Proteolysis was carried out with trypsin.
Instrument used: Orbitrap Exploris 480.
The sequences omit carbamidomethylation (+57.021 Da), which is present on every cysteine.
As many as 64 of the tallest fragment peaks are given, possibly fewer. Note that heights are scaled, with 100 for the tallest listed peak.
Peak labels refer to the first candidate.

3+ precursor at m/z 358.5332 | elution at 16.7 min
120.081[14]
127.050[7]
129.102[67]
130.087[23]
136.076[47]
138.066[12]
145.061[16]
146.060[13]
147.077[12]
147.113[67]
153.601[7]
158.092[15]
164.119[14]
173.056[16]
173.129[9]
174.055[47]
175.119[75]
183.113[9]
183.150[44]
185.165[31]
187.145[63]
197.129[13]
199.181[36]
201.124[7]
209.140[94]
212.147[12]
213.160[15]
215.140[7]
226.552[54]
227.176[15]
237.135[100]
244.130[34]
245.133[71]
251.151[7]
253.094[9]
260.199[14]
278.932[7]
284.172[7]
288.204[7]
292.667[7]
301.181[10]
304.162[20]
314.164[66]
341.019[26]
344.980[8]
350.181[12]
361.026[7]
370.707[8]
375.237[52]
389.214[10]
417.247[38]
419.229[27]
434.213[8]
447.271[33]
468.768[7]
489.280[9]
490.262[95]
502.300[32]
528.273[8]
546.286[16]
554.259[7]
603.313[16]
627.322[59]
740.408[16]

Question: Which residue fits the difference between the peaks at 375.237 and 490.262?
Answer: Observed difference: 115.025. Matching residue: aspartate (D). Residue mass: 115.027.

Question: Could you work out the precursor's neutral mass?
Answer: Applying (m/z − 1.00728) × 3 yields 1072.578 Da.

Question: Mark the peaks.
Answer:
  175.119 y1
  288.204 y2
  375.237 y3
  490.262 y4
  627.322 y5
  314.164 y5(2+)
  740.408 y6
  370.707 y6(2+)
  419.229 y7(2+)
  468.768 y8(2+)
  237.135 b2
  447.271 b4
  292.667 b5(2+)
  350.181 b6(2+)
  158.092 y1-NH3
  209.140 a2

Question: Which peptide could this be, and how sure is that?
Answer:
- HVPIHDSIR, near certain

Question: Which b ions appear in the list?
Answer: b2, b4, b5 and b6.